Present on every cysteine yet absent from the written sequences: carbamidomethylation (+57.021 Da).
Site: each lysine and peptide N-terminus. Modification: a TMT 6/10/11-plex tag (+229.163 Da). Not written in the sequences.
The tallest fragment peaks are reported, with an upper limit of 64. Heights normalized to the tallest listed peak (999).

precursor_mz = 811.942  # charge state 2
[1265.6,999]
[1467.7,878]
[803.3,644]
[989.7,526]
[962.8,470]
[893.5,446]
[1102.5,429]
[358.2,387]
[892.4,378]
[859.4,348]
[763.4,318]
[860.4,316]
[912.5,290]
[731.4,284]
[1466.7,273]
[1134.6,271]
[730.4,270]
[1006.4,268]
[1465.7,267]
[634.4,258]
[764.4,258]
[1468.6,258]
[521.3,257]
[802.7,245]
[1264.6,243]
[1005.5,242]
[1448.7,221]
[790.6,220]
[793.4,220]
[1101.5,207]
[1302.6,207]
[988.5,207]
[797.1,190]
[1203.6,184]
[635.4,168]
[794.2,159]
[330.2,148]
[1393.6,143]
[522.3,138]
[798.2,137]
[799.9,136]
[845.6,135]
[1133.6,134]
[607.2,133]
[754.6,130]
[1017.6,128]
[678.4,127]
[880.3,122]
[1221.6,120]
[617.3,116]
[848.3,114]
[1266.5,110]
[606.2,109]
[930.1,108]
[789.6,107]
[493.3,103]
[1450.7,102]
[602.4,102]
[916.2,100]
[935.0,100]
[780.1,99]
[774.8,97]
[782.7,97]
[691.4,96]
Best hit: QYLEELQSVQR isolated at M+1 - fairly confident, 90% or EM[+15.9949]EEQIEIK - doubtful, 5%
Another sequence also explains some of the peaks.
Elemental formula: C68[13C]4H117N18[15N]O23
Calculated mass: 1620.8674 Da
Matched intensity: 31%
Bonds covered: 7 of 10
Precursor neutral mass: 1621.869 Da (M+1 peak)
Order taken from the database: S8-R11
Labelled peaks for the first candidate: 330.2 a1+, 358.2 b1+, 493.3 a2+, 521.3 b2+, 617.3 y5+ or b3-NH3+, 634.4 b3+, 730.4 y6+, 763.4 b4+, 803.3 p-NH3++, 859.4 y7+, 892.4 b5+, 988.5 y8+, 1005.5 b6+, 1101.5 y9+, 1133.6 b7+, 1203.6 b8-NH3+, 1264.6 y10+, 1302.6 b9-NH3+

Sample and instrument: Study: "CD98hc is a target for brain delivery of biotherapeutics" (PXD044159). Sample species: Homo sapiens. Protease used: trypsin. Fragmentation was carried out by CID, with Orbitrap Fusion as the instrument. Expect fragment mass errors of up to 0.5 m/z.